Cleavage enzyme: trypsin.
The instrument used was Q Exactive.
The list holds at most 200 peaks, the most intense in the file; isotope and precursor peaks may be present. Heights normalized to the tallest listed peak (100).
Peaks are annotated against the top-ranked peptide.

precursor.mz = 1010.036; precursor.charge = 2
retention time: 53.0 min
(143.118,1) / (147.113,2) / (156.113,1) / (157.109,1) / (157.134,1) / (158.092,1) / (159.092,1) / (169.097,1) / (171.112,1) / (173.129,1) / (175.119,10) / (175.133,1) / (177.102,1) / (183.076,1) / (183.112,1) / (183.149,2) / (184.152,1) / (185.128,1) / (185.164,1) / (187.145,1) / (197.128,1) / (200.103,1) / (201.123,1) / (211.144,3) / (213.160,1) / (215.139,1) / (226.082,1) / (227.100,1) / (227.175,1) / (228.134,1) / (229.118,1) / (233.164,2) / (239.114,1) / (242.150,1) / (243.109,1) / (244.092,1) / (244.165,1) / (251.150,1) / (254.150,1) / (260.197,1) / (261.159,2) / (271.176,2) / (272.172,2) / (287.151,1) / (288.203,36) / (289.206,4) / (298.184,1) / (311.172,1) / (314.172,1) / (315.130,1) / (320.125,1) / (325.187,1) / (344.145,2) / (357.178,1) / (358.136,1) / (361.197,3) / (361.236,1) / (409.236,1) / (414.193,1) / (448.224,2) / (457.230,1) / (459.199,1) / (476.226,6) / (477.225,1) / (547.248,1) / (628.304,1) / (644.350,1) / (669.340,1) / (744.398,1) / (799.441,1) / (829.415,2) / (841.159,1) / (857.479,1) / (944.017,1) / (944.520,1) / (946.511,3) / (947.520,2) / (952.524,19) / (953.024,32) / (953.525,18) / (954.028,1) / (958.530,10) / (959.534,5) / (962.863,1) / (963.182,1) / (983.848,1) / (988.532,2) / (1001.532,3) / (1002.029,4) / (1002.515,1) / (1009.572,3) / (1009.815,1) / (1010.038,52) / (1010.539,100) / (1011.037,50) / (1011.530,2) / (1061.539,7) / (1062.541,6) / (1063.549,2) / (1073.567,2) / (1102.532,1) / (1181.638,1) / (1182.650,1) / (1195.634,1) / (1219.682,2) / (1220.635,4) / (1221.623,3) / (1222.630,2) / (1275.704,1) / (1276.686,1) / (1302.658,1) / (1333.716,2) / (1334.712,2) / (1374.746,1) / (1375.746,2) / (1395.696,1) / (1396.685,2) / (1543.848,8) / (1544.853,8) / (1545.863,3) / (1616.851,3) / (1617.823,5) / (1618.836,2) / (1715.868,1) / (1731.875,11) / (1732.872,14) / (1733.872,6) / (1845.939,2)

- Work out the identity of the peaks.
  175.119 y(1); 288.203 y(2); 744.398 y(6); 857.479 y(7); 958.530 y(8); 1073.567 y(9); 1220.635 y(10); 1333.716 y(11); 1543.848 y(13); 952.524 y(16)++; 320.125 b(3); 476.226 b(4); 799.441 b(7); 946.511 b(8); 1061.539 b(9); 1374.746 b(12); 1616.851 b(14); 1731.875 b(15); 157.109 y(1)-H2O; 158.092 y(1)-NH3; 271.176 y(2)-NH3; 628.304 y(5)-NH3; 944.017 y(16)-NH3++; 459.199 b(4)-NH3; 669.340 b(6)-NH3; 1001.532 precursor-NH3++; 1010.038 precursor++; 183.149 internal-PI-CO; 185.164 internal-IV-CO; 187.145 internal-TI-CO; 197.128 internal-TI-H2O; 201.123 internal-DI-CO; 211.144 internal-PI; 213.160 internal-IV; 215.139 internal-TI; 227.175 internal-II; 229.118 internal-DI; 233.164 internal-IF-CO; 243.109 internal-NQ; 244.092 internal-QD; 261.159 internal-IF; 357.178 internal-QDI; 358.136 internal-NQD; 361.197 internal-GFR; 184.152 internal-PI-CO isotope; 289.206 y(2) isotope; 477.225 b(4) isotope; 944.520 y(16)-NH3++ isotope; 947.520 b(8) isotope; 953.024 y(16)++ isotope; 953.525 y(16)++ 2nd isotope; 954.028 y(16)++ 3rd isotope; 959.534 y(8) isotope; 1002.029 precursor-NH3++ isotope; 1010.539 precursor++ isotope; 1011.037 precursor++ 2nd isotope; 1011.530 precursor++ 3rd isotope; 1062.541 b(9) isotope; 1063.549 b(9) 2nd isotope; 1334.712 y(11) isotope; 1544.853 y(13) isotope; 1545.863 y(13) 2nd isotope; 1732.872 b(15) isotope; 1733.872 b(15) 2nd isotope

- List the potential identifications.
  DGFRPIIFDTIVNQDIR
Match probability: 0.99
Lower-ranked matches: none in contention

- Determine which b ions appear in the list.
  b3, b4, b7, b8, b9, b12, b14 and b15.